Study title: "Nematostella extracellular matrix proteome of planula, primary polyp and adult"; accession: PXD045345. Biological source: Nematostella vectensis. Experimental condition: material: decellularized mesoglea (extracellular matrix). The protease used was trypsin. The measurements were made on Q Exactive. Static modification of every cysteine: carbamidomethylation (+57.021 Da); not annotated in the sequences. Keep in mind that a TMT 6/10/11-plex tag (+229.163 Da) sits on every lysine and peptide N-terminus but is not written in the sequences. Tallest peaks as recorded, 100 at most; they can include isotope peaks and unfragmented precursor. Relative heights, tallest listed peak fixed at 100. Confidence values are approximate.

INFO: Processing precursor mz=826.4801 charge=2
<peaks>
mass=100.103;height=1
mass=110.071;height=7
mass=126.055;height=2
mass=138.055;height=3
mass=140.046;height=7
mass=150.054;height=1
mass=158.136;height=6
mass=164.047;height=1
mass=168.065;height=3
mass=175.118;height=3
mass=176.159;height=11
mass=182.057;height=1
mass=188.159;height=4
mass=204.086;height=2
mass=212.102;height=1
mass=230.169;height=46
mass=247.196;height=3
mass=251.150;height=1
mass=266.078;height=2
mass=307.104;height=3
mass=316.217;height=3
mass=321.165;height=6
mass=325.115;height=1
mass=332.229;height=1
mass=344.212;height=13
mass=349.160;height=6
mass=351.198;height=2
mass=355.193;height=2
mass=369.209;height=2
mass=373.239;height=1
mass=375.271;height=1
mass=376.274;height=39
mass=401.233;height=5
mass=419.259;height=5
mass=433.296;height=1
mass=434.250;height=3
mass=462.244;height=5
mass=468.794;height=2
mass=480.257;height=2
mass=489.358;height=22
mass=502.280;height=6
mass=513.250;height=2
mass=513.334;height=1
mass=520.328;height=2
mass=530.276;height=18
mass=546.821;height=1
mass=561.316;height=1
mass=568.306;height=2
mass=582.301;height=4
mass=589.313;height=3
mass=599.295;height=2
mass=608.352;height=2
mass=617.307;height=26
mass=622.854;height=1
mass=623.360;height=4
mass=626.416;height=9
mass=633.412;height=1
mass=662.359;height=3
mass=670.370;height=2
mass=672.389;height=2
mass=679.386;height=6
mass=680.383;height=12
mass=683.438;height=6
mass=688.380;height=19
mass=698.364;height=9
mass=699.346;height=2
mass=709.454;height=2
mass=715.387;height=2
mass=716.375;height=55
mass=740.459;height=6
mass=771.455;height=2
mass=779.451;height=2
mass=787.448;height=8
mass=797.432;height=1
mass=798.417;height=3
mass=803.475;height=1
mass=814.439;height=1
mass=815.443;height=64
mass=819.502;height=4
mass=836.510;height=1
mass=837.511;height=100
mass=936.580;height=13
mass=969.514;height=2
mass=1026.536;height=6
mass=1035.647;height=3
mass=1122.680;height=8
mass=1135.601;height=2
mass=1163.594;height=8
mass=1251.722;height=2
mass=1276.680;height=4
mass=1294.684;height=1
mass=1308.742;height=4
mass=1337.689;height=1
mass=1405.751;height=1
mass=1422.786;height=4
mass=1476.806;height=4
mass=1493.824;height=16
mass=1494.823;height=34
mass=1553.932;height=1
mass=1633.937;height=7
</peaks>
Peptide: NGESVVPGGHLK (prob. 99%)
Mods: only the fixed ones
Calculated monoisotopic mass: 1650.9459 Da
Precursor error: -0.2 ppm
Source protein: Ig-like domain-containing protein (NEMVEDRAFT_v1g134128, A7SVH6)
Position in protein: 284-295
Precursor neutral mass: 1650.946 Da
Marked peaks: imm(H) at 110.071, int PGG at 212.102, intact tag at 230.169, int HL at 251.150, a1 at 316.217, b1 at 344.212, int PGGH at 349.160, a2 at 373.239, y1 at 376.274, b2 at 401.233, y6^2 at 419.259, int PGGHL at 462.244, y7^2 at 468.794, y2 at 489.358, a3 at 502.280, b3-17 at 513.250, b3 at 530.276, b10^2 at 582.301, a4 at 589.313, b4-18 at 599.295, b4 at 617.307, y3 at 626.416, y4 at 683.438, a5 at 688.380, b5-18 at 698.364, b5-17 at 699.346, b5 at 716.375, y5 at 740.459, a6 at 787.448, b6-18 at 797.432, b6-17 at 798.417, b6 at 815.443, y6 at 837.511, y7 at 936.580, b8 at 969.514, b9 at 1026.536, y8 at 1035.647, y9 at 1122.680, a10 at 1135.601, b10 at 1163.594, y10 at 1251.722, b11 at 1276.680, y11 at 1308.742